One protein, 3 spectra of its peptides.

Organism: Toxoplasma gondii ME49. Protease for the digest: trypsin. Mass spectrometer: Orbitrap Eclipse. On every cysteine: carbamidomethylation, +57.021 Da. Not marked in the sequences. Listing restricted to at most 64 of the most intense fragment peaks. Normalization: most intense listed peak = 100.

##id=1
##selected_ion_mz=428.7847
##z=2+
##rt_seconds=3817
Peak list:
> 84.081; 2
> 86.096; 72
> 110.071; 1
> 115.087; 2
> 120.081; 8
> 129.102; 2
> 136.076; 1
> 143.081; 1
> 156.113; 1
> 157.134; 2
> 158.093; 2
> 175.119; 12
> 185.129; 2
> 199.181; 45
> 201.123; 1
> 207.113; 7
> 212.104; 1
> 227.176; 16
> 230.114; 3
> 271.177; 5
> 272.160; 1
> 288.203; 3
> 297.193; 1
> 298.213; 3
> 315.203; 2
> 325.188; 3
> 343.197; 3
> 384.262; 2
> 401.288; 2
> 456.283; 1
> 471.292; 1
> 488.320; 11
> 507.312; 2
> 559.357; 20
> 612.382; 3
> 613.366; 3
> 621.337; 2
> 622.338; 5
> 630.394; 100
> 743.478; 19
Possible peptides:
1. LLAASLLR, probability 99%
Peak identities: {"y6": 630.39, "Imm-L/I": 86.10, "a2": 199.18, "y5": 559.36, "y7": 743.48, "b2": 227.18, "y1": 175.12, "y4": 488.32, "y2-17": 271.18, "b3": 298.21, "y6-18": 612.38, "int(AAS)": 230.11, "y2": 288.20, "int(LAAS)": 343.20, "y6-17": 613.37, "y1-17": 158.09, "int(LA)": 185.13, "y3": 401.29, "int(LA-28)": 157.13, "y3-17": 384.26, "int(AA-28)": 115.09, "int(AA)": 143.08, "y4-17": 471.29, "int(AAS-18)": 212.10, "int(SL)": 201.12, "b5": 456.28, "int(ASL)": 272.16}

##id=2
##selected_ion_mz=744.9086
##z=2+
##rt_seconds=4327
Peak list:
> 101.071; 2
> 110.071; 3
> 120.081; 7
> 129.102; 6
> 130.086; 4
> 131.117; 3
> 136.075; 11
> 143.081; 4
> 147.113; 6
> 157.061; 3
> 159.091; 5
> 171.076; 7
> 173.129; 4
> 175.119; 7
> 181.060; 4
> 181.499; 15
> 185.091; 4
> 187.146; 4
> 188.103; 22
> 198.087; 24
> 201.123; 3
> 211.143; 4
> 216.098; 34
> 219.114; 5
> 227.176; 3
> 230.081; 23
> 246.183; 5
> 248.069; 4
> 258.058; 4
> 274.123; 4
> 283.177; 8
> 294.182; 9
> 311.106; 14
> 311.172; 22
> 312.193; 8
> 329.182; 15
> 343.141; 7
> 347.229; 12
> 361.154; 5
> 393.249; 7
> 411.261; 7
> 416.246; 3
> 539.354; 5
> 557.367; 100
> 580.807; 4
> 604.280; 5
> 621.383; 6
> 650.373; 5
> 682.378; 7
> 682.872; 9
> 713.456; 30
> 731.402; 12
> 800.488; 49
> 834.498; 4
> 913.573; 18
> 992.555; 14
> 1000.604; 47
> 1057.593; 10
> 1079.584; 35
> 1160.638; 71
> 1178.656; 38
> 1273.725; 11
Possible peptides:
1. NTICSLSGVPLTVK, probability 99%
Peak identities: {"y5": 557.37, "y11": 1160.64, "y8": 800.49, "y10": 1000.60, "b2": 216.10, "y7": 713.46, "b2-18": 198.09, "a2": 188.10, "b3-18": 311.17, "y9": 913.57, "b3": 329.18, "y3": 347.23, "y12": 1273.73, "int(PLT-18)": 294.18, "int(PLT)": 312.19, "int(VPLT)": 411.26, "int(ICS-18)": 343.14, "y1-18": 129.10, "y1": 147.11, "y5-18": 539.35, "y2": 246.18, "int(ICS)": 361.15, "int(CS)": 248.07, "int(PL)": 211.14, "int(IC)": 274.12, "y1-17": 130.09, "int(SL-28)": 173.13, "int(SL)": 201.12}

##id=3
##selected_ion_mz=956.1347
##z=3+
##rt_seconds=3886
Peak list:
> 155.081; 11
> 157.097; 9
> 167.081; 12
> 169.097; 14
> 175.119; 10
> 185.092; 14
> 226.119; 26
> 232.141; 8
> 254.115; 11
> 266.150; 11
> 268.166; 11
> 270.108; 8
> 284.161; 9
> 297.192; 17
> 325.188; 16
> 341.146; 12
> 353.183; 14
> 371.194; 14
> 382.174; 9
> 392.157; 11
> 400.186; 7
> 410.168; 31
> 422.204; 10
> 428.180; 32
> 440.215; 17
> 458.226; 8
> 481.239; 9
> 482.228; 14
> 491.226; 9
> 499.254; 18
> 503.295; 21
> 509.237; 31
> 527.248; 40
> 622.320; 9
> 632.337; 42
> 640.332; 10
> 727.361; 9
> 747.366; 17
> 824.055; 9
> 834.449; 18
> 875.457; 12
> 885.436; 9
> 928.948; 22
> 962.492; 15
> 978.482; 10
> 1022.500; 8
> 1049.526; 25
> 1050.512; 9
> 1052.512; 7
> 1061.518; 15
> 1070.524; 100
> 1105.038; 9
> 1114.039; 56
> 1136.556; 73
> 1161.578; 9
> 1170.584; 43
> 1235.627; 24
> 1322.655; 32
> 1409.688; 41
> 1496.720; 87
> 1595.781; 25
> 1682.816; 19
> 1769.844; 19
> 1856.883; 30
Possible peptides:
1. SDGPAVLSPSVSSSVSSSVSSSKDEGTLGR, probability 99%
Peak identities: {"y22^2": 1070.52, "y15": 1496.72, "y11": 1136.56, "y23^2": 1114.04, "y24^2": 1170.58, "y6": 632.34, "y14": 1409.69, "b6": 527.25, "b5": 428.18, "y13": 1322.66, "b6-18": 509.24, "b5-18": 410.17, "y19": 1856.88, "int(GPA)": 226.12, "y16": 1595.78, "y10": 1049.53, "y12": 1235.63, "y19^2": 928.95, "y5": 503.30, "y17": 1682.82, "y18": 1769.84, "a6": 499.25, "y7": 747.37, "int(GPAV)": 325.19, "y9": 962.49, "y22-18^2": 1061.52, "int(SPSV)": 371.19, "int(SP)": 185.09, "int(PA)": 169.10, "y8": 875.46, "int(SP-18)": 167.08, "int(DGPA)": 341.15, "int(PAV)": 268.17, "int(PSV-18)": 266.15, "int(GP)": 155.08, "b7": 640.33, "y20^2": 978.48, "y1": 175.12, "int(PSV)": 284.16, "y18^2": 885.44, "b8": 727.36, "int(SP-28)": 157.10, "b7-18": 622.32, "y24-18^2": 1161.58, "y23-18^2": 1105.04, "int(PSVSS)": 458.23, "int(DGP)": 270.11, "y2": 232.14, "a5": 400.19}

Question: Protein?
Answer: Nrap protein (TGME49_207720, S8GKT4).